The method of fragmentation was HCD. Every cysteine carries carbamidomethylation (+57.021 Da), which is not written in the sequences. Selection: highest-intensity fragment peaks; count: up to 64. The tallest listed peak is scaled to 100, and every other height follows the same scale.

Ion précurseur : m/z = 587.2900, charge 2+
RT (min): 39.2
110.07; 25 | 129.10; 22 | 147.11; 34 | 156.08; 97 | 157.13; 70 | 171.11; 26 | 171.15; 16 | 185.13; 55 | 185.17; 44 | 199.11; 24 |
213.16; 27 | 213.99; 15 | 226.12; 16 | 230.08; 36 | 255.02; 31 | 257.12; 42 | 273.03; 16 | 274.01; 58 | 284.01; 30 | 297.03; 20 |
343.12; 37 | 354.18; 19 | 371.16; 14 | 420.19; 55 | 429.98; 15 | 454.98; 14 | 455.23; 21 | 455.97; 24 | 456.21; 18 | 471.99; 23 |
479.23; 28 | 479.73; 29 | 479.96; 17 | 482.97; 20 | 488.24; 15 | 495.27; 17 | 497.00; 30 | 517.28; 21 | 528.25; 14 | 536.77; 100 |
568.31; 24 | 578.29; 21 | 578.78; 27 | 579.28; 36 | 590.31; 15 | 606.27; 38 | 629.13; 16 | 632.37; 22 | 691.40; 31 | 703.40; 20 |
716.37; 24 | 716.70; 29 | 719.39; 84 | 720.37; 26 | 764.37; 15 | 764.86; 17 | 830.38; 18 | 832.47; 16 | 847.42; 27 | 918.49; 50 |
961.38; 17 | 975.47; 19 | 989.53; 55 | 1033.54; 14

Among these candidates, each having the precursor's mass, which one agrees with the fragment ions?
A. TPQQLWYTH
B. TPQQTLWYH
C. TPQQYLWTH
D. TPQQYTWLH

Answer: A, TPQQLWYTH. Matching the b and y ions to the spectrum gives 11 for A, 7 for B, 8 for C and 7 for D.

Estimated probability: 99%
Peak identities: 110.07 imm(H), 156.08 y1, 171.11 a2, 199.11 b2, 257.12 y2, 354.18 int PQQ, 420.19 y3, 455.23 b4, 479.23 y7-H2O++, 479.73 y7-NH3++, 488.24 y7++, 528.25 y8-NH3++, 536.77 y8++, 568.31 b5, 578.29 p-H2O++, 578.78 p-NH3++, 579.28 p-NH3++ iso1, 606.27 y4, 830.38 y6-NH3, 847.42 y6, 975.47 y7